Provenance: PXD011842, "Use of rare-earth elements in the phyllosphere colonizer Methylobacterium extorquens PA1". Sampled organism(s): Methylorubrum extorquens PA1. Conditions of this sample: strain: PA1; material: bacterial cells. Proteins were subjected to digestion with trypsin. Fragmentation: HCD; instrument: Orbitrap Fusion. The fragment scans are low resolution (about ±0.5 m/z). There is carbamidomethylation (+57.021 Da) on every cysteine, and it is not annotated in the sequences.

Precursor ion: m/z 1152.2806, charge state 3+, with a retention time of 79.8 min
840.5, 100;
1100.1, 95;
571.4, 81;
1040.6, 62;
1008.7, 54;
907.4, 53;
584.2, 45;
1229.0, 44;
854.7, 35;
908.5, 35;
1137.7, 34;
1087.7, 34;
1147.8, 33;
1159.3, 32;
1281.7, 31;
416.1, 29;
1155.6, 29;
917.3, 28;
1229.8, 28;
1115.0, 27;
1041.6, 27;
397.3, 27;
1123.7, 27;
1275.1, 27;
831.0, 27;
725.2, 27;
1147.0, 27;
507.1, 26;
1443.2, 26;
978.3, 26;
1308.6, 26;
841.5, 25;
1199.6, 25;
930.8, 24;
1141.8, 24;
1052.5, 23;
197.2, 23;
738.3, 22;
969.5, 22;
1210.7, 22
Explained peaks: nothing assigned
Plausible peptides: none found